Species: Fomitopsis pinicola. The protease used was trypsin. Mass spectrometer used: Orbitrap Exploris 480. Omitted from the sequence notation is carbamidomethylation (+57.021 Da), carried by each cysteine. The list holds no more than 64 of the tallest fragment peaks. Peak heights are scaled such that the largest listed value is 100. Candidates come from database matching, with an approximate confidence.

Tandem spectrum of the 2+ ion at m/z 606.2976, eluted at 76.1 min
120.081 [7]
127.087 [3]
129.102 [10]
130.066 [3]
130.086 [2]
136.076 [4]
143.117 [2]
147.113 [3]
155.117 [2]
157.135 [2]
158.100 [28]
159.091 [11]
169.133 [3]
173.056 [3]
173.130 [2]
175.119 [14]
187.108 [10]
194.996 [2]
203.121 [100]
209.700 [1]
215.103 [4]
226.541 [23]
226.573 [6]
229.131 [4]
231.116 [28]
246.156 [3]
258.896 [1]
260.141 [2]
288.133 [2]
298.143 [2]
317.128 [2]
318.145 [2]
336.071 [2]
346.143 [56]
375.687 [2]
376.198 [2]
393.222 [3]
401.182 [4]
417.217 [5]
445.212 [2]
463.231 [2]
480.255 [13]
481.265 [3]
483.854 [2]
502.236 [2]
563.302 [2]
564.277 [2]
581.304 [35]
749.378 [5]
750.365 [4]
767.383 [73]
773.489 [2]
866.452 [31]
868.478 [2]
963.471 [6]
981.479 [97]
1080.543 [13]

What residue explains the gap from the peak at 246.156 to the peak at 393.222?
They sit 147.066 apart, and that matches phenylalanine (F) (residue mass 147.068).

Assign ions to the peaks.
imm. F: 120.081
imm. W: 159.091
y1: 175.119
int(VD-CO): 187.108
a2: 203.121
int(VD): 215.103
y2-NH3: 229.131
b2: 231.116
y2: 246.156
int(WT-CO): 260.141
int(WT): 288.133
a3: 318.145
b3: 346.143
y3-NH3: 376.198
y3: 393.222
int(DVW): 401.182
a4: 417.217
b4: 445.212
y4-NH3: 463.231
y4: 480.255
y5-NH3: 564.277
y5: 581.304
y6-H2O: 749.378
y6: 767.383
y7: 866.452
y8-H2O: 963.471
y8: 981.479
y9: 1080.543

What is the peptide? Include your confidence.
MVDVWTSFAR [99%]

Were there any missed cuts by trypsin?
Zero missed sites.

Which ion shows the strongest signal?
At m/z 203.121: a2, corresponding to the first 2 residues (MV), charge 1+, minus CO.